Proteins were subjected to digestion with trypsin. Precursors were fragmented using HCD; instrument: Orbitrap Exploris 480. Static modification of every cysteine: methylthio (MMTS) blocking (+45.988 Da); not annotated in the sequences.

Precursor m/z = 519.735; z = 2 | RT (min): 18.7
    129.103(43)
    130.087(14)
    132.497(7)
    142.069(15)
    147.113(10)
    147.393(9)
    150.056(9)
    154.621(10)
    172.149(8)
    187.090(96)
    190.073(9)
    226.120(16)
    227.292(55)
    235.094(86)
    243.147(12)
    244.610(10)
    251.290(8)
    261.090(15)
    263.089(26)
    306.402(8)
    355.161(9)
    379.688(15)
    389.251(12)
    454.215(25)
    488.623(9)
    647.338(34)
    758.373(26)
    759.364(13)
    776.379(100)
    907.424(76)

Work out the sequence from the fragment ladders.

The neutral mass calculated from the precursor m/z 519.735 and charge 2+ is 1037.455 Da.

Take water plus a proton (19.018) as the start and read the y series from the C-terminus:
y1 147.113: +128.095 = K
y3 389.251: +242.138 = a mass that would fit E + L/I, or K + N
y5 647.338: +258.087 = a mass that would fit E + E
y6 776.379: +129.041 = E
y7 907.424: +131.045 = M
Beyond the last y ion, up to the whole peptide (MH+): 131.04 = M

Sequence with mass gaps: MME(258.087 Da)(242.138 Da)K.

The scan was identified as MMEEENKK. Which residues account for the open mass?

258.087 = EE (calculated 258.085)
242.138 = NK (calculated 242.138)
The whole peptide comes to 1037.452 Da, against 1037.455 measured.

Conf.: 99%
Identified fragments:
ion	m/z
y6	776.379
a2	235.094
y7	907.424
y1-H2O	129.103
y5	647.338
b2	263.089
y6-H2O	758.373
y7 2+	454.215
ME internal	261.090
y6-H2O 2+	379.688
y1-NH3	130.087
NK internal	243.147
y3	389.251
y1	147.113